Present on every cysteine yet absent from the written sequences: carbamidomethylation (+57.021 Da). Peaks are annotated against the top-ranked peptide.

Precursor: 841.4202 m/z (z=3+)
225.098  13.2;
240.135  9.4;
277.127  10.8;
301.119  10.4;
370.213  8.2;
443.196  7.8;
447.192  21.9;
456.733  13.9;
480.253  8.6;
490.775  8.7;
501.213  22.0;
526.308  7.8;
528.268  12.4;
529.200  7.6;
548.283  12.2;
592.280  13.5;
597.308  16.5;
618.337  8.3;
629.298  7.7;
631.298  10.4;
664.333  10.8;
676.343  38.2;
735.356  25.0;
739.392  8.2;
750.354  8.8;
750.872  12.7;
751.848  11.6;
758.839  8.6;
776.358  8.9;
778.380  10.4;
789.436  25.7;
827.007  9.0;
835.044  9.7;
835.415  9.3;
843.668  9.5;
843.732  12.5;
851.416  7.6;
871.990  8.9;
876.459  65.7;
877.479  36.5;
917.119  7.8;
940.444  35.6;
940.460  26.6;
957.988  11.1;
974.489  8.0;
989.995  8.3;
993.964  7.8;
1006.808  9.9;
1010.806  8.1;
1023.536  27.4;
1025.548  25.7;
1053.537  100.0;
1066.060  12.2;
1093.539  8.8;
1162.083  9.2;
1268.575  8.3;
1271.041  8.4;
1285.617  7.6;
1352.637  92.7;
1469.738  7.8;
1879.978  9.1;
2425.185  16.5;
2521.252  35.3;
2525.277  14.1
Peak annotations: internal-SH 225.098; b7 664.333; y6 676.343; y13^2+ 735.356; b14^2+ 750.354; y7 789.436; precursor-H2O^3+ 835.415; y8 876.459; b9 940.460; b18^2+ 974.489; y17-NH3^2+ 989.995; y9 1023.536; b10 1053.537; y11-NH3 1268.575; y11 1285.617; b13 1352.637; y13 1469.738; y22 2425.185
Sequences that fit:
1) PSALASHFELPSDFFSLTAEEVK, 0.99
Mods: none
Calculated monoisotopic mass: 2521.2377 Da
Error: +0.4 ppm
Intensity explained: 46%
Bonds covered: 11 of 22
Source protein: UBX domain-containing protein 6 (Ubxn6, Q99PL6)
Location: 279-301
Precursor neutral mass: 2521.239 Da

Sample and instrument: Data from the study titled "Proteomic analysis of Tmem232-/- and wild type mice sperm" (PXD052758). Biological source: Mus musculus. Experimental condition: material: sperm from caudal epididymis; time: 8 weeks old; multiplexed genotypes: Tmem232 knockout and wild type. Cleaved with trypsin. Spectra from timsTOF Pro. Fragment peaks have been charge-reduced to 1+ wherever their charge could be determined.